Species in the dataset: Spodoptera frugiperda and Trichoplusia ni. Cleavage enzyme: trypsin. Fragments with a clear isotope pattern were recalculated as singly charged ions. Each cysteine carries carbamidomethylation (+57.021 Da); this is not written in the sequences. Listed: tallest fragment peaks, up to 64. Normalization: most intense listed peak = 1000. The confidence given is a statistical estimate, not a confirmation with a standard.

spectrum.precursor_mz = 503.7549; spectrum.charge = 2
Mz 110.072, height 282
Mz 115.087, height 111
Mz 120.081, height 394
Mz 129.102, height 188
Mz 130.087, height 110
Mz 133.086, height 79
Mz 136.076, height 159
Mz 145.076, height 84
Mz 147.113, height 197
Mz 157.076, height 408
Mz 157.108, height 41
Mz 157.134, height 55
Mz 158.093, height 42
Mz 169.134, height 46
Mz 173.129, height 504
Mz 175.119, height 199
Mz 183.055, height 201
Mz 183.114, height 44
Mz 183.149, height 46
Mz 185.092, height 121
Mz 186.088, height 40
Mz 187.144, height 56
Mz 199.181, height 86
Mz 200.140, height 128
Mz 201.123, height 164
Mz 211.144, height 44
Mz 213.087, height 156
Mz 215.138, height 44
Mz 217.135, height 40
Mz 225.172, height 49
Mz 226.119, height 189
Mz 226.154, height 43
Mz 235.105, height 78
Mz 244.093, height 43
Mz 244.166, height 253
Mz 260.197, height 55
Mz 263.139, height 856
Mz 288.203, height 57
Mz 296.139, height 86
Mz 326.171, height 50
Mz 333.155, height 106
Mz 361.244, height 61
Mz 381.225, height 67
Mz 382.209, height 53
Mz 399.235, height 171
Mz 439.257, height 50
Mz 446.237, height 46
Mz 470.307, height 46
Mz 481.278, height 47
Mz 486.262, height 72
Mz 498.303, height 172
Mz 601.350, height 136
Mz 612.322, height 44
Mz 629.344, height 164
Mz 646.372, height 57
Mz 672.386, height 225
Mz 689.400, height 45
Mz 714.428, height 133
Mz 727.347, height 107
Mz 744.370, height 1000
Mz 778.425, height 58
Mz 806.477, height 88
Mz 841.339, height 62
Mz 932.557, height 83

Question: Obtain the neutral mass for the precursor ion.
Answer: 1005.495 Da, obtained as 2 × (m/z − 1.00728).

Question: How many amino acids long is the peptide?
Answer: Residue count: 8.

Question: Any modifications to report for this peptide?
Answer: No reportable modification.

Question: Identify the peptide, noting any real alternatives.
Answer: RIEVMDPF
Confidence: high, 95%

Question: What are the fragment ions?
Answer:
120.081	immonium F
263.139	y2
381.225	b3-H2O
382.209	b3-NH3
399.235	b3
470.307	a4
481.278	b4-NH3
498.303	b4
601.350	a5
612.322	b5-NH3
629.344	b5
727.347	b6-NH3
744.370	b6

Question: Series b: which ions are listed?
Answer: b3, b4, b5 and b6.

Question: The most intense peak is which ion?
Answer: m/z 744.370: b6, the first 6 residues (RIEVMD), charge 1+.